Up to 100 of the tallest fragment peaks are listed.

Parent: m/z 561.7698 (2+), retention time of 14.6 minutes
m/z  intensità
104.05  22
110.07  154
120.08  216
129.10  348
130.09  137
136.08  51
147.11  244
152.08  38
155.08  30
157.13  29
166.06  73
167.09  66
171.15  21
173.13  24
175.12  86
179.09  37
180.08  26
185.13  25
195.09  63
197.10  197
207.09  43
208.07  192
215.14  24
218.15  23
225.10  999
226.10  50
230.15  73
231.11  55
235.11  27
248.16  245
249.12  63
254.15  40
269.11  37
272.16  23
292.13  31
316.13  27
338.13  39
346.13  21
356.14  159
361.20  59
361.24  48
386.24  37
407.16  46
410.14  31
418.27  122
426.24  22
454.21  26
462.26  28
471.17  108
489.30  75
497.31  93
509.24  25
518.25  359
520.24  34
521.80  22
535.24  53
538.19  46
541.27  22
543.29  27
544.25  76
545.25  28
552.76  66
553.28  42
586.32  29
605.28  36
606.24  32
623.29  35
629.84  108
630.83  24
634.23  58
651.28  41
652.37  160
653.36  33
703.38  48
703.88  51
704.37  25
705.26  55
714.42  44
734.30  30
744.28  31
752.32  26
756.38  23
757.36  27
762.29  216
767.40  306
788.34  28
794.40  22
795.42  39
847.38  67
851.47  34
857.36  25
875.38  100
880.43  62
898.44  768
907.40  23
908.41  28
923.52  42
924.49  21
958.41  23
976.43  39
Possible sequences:
#1 SHMDYAGLTK	99%
Modifications: none
Formula: C48H75N13O16S
Monoisotopic mass: 1121.5175 Da
Share of listed intensity explained: 68%
Protein match: Transcriptional regulator MraZ (mraZ, Q728T9)
Location: 97-106
Precursor neutral mass: 1121.525 Da
What each peak is: 147.11 y1+ | 248.16 y2+ | 361.24 y3+ | 418.27 y4+ | 489.30 y5+ | 652.37 y6+ | 767.40 y7+ | 898.44 y8+ | 518.25 y9++ | 225.10 b2+ | 356.14 b3+ | 471.17 b4+ | 634.23 b5+ | 705.26 b6+ | 762.29 b7+ | 875.38 b8+ | 976.43 b9+ | 129.10 y1-H2O+ | 130.09 y1-NH3+ | 230.15 y2-H2O+ | 880.43 y8-H2O+ | 509.24 y9-H2O++ | 207.09 b2-H2O+ | 338.13 b3-H2O+ | 744.28 b7-H2O+ | 857.36 b8-H2O+ | 958.41 b9-H2O+ | 197.10 a2+ | 847.38 a8+ | 552.76 precursor-H2O++ | 215.14 internal-LT | 235.11 internal-YA | 269.11 internal-HM | 292.13 internal-YAG | 407.16 internal-DYAG | 410.14 internal-MDY | 104.05 imm M | 110.07 imm H | 136.08 imm Y

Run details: Species in the dataset: Nitratidesulfovibrio vulgaris str. Hildenborough and Methanococcus maripaludis S2. Sample conditions: material: whole cells; medium: CCMA medium, anaerobic, 37 °C; time: stationary phase. The proteins were cleaved with trypsin. The peptide ions were fragmented by HCD; the mass spectrometer was Orbitrap Exploris 480.